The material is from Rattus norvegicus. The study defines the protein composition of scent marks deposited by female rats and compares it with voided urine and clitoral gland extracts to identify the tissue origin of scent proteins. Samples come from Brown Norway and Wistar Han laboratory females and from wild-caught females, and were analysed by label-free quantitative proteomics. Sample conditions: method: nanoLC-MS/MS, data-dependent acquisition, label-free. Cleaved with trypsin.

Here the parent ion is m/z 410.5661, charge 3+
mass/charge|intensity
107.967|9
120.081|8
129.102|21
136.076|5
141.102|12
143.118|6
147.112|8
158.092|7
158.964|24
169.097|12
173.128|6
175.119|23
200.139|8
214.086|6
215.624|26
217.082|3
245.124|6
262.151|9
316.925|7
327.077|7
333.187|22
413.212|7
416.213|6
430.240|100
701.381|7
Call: AKTDLTAVPASR
Probability correct: 0.98
Modifications: none; Molecular formula: C52H92N16O18; Mass error: -0.9 ppm; Explained intensity: 70%; Protein: Isovaleryl-CoA dehydrogenase, mitochondrial (Ivd, P12007); Position in protein: 210-221; Precursor neutral mass: 1228.676 Da; Termini: one end was not made by the enzyme; Residues the ladder does not order: A1-K2, T3-D4, L5-A7
Interpreted peaks: 430.240 -> y4; 215.624 -> y4++; 175.119 -> y1; 333.187 -> y3; 169.097 -> internal PA; 141.102 -> internal PA-CO; 262.151 -> y2; 200.139 -> b2; 413.212 -> y4-NH3; 701.381 -> b7; 158.092 -> y1-NH3; 416.213 -> b4; 245.124 -> y2-NH3; 217.082 -> internal TD